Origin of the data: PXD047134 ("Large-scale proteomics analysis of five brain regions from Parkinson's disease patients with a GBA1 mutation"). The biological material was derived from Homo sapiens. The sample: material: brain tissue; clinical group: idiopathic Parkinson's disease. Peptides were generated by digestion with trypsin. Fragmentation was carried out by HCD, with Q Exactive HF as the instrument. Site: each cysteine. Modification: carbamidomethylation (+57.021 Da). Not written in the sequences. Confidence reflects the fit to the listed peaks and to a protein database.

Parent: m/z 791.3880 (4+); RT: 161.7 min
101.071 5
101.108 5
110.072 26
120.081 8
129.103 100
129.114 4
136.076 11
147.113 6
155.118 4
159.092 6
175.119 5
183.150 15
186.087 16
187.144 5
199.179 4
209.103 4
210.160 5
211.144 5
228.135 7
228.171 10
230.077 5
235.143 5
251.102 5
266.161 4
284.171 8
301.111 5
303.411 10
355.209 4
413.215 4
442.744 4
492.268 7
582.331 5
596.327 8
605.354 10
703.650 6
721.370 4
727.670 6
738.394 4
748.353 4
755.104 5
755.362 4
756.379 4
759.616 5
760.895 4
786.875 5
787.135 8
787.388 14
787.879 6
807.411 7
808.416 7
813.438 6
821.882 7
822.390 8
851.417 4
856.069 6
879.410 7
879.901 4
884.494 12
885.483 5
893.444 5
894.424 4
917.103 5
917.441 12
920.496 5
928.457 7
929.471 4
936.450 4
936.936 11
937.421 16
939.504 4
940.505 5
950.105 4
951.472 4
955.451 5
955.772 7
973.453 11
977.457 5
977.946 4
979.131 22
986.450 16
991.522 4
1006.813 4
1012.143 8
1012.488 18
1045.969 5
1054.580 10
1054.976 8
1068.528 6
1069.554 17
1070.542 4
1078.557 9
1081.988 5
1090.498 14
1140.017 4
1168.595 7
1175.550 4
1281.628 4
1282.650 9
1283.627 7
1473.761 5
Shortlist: no peptide assigned
Neutral mass: 3161.523 Da